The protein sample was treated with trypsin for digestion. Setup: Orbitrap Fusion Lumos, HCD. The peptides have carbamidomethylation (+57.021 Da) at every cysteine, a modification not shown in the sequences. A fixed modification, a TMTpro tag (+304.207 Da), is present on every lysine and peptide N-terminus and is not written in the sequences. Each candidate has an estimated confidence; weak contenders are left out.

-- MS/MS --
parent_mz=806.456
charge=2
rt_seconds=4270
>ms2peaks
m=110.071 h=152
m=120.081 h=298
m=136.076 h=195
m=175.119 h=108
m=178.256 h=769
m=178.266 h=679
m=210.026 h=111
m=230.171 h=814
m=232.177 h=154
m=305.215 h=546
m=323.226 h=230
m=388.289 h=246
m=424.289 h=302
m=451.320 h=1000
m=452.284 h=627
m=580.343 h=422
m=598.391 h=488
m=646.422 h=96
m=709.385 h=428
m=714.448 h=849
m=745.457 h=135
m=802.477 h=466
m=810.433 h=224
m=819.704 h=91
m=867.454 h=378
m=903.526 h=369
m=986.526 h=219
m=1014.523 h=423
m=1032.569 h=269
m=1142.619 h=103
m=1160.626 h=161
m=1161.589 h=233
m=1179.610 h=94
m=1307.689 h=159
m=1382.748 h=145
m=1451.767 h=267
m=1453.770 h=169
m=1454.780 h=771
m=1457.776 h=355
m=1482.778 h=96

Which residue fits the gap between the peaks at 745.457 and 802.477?
Observed 57.020, residue mass 57.021, matched to glycine (G).

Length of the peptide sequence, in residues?
8 residues in total.

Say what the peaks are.
- 451.320: y1
- 598.391: y2
- 745.457: y3
- 802.477: y4
- 903.526: y5
- 1032.569: y6
- 1160.626: y7
- 452.284: b1
- 580.343: b2
- 709.385: b3
- 810.433: b4
- 867.454: b5
- 1014.523: b6
- 1161.589: b7
- 1142.619: y7-H2O
- 424.289: a1
- 986.526: a6
- 120.081: F immonium
- 305.215: cleaved tag

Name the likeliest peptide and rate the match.
FQETGFFK, probability 0.99